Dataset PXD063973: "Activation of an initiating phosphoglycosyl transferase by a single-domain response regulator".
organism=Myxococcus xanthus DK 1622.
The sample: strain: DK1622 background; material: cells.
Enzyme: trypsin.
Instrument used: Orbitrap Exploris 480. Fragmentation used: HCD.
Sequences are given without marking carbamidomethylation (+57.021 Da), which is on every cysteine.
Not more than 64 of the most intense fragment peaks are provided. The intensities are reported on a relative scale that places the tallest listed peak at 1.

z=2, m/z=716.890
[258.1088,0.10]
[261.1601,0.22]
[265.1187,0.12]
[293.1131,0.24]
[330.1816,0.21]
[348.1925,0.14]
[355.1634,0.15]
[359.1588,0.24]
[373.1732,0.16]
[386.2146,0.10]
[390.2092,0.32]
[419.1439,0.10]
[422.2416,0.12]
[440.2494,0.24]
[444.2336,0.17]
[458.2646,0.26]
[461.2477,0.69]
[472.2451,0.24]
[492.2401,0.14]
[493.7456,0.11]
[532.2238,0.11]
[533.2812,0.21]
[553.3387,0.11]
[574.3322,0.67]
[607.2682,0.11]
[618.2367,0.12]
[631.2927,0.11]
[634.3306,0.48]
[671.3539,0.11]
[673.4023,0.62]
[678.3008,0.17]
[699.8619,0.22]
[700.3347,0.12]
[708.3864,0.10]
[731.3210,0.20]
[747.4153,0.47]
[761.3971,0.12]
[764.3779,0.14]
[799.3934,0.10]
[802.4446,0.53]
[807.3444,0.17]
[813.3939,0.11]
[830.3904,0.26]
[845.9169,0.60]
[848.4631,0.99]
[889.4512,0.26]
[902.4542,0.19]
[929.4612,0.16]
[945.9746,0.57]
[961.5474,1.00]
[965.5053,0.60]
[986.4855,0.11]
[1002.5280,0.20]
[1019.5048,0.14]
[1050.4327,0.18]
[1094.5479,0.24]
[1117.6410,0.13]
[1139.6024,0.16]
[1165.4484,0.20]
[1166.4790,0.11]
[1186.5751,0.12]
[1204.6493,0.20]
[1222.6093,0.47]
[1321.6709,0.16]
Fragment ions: 355.1634 b4-18, 359.1588 DSGV internal, 373.1732 b4, 386.2146 y3, 472.2451 b5, 533.2812 y4, 634.3306 y5, 708.3864 p-17^2+, 747.4153 y6, 848.4631 y7, 961.5474 y8, 1117.6410 y10
Best match: LDSGVLTLTFNRP - 99%
Modified residues: none
Elemental formula: C64H105N17O20
Theoretical neutral mass: 1431.7722 Da
Cleavages seen: 8 of 12
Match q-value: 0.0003
Source protein: Enoyl-CoA hydratase/isomerase family protein (MXAN_7157, Q1CWF3)
Protein positions: 9-21
Species: Myxococcus xanthus
Peptide ends: one end was not made by the enzyme
Stretches of unproven order: L1-S3, N11-P13